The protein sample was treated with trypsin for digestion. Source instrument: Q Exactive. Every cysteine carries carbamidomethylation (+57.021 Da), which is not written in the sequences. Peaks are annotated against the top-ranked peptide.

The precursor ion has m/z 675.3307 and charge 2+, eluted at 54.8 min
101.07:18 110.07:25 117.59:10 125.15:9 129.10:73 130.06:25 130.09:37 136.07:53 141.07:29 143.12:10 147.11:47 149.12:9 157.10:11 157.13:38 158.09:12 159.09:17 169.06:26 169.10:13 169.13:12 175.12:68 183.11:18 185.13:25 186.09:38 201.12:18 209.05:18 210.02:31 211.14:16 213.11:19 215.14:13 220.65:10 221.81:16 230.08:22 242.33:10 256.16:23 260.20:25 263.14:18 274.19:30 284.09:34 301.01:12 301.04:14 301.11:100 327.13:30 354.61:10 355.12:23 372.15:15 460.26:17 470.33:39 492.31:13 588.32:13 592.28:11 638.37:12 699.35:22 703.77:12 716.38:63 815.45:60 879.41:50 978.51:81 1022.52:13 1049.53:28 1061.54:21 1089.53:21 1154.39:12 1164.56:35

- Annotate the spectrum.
  175.12: y1, 274.19: y2, 460.26: y3, 588.32: y4, 716.38: y5, 815.45: y6, 978.51: y7, 1049.53: y8, 1164.56: y9, 186.09: b2, 301.11: b3, 372.15: b4, 699.35: y5-NH3, 169.06: b2-NH3, 284.09: b3-NH3, 355.12: b4-NH3, 158.09: a2, 230.08: int. ND, 263.14: int. YV, 101.07: imm(Q), 136.07: imm(Y), 159.09: imm(W)

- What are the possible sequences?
  ANDAYVQQWVR (very high)